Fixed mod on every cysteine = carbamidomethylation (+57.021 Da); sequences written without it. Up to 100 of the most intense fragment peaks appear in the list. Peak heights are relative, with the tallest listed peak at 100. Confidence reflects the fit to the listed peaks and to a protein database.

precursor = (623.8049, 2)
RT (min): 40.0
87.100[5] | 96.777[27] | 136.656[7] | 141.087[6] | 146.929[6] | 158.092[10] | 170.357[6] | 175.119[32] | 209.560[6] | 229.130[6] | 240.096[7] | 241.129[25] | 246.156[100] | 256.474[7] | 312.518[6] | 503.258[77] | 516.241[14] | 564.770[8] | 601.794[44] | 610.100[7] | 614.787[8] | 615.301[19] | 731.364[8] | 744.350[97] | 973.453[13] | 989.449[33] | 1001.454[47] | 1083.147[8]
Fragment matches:
158.092: y1-NH3
175.119: y1
229.130: y2-NH3
241.129: b2-NH3
246.156: y2
503.258: y4
516.241: b4
564.770: y9-NH3++
731.364: y6
744.350: b6
973.453: a8
989.449: y8
1001.454: b8
Ranking:
* TREELDQEAR: 99%
Chemical formula: C49H83N17O21
Calculated monoisotopic mass: 1245.5949 Da
Mass error: +0.2 ppm
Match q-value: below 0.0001

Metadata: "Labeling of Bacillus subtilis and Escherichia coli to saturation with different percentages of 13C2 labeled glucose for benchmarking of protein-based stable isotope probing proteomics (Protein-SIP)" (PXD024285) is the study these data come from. Species listed for the study: Escherichia coli and Bacillus subtilis subsp. subtilis 6051-HGW. Sample details: strain: K12; material: cells; medium: M9 minimal medium with glucose; treatment: glucose-2-13C labeling; dose: 0% 13C2 glucose (natural abundance). Digested with trypsin. The instrument was Q Exactive Plus, and the fragmentation method was HCD.